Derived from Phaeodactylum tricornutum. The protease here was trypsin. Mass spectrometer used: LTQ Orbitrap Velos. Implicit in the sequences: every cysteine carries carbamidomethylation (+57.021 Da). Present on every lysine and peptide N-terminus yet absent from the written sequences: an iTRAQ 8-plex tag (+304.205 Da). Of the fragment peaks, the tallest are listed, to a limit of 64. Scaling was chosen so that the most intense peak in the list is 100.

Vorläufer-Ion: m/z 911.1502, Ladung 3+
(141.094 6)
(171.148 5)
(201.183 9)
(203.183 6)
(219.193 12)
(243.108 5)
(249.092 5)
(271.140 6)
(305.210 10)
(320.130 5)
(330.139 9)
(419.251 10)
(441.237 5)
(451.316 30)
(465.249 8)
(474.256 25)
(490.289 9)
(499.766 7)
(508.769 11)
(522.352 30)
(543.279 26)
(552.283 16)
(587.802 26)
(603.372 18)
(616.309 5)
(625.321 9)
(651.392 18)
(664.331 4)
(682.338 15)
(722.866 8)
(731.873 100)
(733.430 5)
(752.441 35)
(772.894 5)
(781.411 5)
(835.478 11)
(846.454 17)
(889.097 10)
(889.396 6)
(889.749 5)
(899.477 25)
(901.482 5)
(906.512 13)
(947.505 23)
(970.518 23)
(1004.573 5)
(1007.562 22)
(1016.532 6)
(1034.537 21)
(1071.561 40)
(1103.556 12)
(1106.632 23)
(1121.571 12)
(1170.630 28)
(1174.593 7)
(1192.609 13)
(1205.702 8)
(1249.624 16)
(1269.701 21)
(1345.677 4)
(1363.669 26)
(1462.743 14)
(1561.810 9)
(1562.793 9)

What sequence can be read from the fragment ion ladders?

The precursor m/z of 911.1502 at charge 3+ translates to a neutral mass of 2730.429 Da.

y ions in order from the C-terminus, measured from water plus a proton (19.018):
y1 451.316: +432.298 = K(+304.21)
y2 522.352: +71.036 = A
y3 651.392: +129.040 = E
y4 752.441: +101.049 = T
y5 899.477: +147.036 = M(+15.99)
y6 970.518: +71.041 = A
y7 1071.561: +101.043 = T
y8 1170.630: +99.069 = V
y9 1269.701: +99.071 = V
The whole peptide (MH+) lies 1461.74 above the last y ion, matching a gap of unknown composition

b ladder, read from the N-terminal end, beginning with a proton (1.007):
b1 419.251: +418.244 = N with the terminal +304.21
b2 490.289: +71.038 = A
b3 603.372: +113.083 = L/I
b5 846.454: +243.082 = a mass that would fit D + Q, or E + N, or G + W
b6 947.505: +101.051 = T
b7 1034.537: +87.032 = S
b8 1121.571: +87.034 = S
b9 1192.609: +71.038 = A
b10 1249.624: +57.015 = G
b11 1363.669: +114.045 = N
b12 1462.743: +99.074 = V
b13 1561.810: +99.067 = V

Sequence with mass gaps: NAL<243.082>TSSAGNVVVTAM[Oxidation]TEAK. Each L may be isoleucine.

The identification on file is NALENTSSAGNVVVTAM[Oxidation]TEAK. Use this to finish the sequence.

EN accounts for the 243.082 gap (calc. 243.086).
The peptide's calculated mass is 2730.432 Da.

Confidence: 0.99
Fragment ions:
AGN internal: 243.108
GNV internal: 271.140
whole tag: 305.210
SAGN internal: 330.139
b1: 419.251
y5-H2O++: 441.237
y1: 451.316
b2: 490.289
y2: 522.352
b3: 603.372
y3: 651.392
y4: 752.441
y5-CH4SO: 835.478
b5: 846.454
y5: 899.477
y6-CH4SO: 906.512
b6: 947.505
y6: 970.518
y7-CH4SO: 1007.562
b7-H2O: 1016.532
b7: 1034.537
y7: 1071.561
b8-H2O: 1103.556
y8-CH4SO: 1106.632
b8: 1121.571
y8: 1170.630
b9-H2O: 1174.593
b9: 1192.609
y9-CH4SO: 1205.702
b10: 1249.624
y9: 1269.701
b11-H2O: 1345.677
b11: 1363.669
b12: 1462.743
b13: 1561.810